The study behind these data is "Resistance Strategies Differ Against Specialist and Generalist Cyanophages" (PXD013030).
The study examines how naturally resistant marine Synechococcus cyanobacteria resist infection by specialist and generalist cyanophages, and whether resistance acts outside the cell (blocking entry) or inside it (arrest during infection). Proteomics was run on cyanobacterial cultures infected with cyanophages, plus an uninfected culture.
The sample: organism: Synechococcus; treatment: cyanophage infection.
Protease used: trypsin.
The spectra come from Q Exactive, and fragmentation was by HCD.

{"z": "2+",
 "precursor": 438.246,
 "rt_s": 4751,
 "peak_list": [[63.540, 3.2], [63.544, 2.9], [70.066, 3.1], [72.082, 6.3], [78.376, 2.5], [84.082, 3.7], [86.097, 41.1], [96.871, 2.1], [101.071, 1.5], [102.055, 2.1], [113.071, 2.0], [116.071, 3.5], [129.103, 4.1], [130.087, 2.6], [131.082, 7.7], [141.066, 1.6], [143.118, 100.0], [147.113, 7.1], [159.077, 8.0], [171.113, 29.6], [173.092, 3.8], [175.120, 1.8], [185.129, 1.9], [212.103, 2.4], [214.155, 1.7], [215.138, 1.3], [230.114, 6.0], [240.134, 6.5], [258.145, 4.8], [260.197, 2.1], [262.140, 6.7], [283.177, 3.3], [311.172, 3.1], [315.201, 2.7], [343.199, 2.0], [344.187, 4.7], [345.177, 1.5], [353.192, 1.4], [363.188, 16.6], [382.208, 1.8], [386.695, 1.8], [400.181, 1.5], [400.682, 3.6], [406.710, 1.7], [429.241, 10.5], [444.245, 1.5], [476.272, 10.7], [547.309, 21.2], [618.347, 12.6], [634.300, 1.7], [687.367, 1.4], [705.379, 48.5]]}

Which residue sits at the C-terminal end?
Lysine, symbol K.

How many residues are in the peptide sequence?
It has 9 residues.

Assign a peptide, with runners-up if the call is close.
GLSAAITDK - 99%

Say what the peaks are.
K-NH3 immonium = 84.082, L/I immonium = 86.097, y1-H2O = 129.103, y1-NH3 = 130.087, SA-CO internal = 131.082, SA-H2O internal = 141.066, a2 = 143.118, y1 = 147.113, SA internal = 159.077, b2 = 171.113, AI internal = 185.129, SAA-H2O internal = 212.103, IT internal = 215.138, SAA internal = 230.114, b3-H2O = 240.134, b3 = 258.145, y2 = 262.140, b4-H2O = 311.172, LSAA internal = 343.199, y7-H2O^2 = 344.187, y3-H2O = 345.177, y7^2 = 353.192, y3 = 363.188, b5-H2O = 382.208, parent-H2O^2 = 429.241, y4 = 476.272, y5 = 547.309, y6 = 618.347, y7-H2O = 687.367, y7 = 705.379

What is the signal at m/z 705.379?
What appears at m/z 705.379 is y7, namely the last 7 residues (SAAITDK), charge 1+.

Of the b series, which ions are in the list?
b2 and b3.

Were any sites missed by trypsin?
No.

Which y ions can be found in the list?
y1, y2, y3, y4, y5, y6 and y7.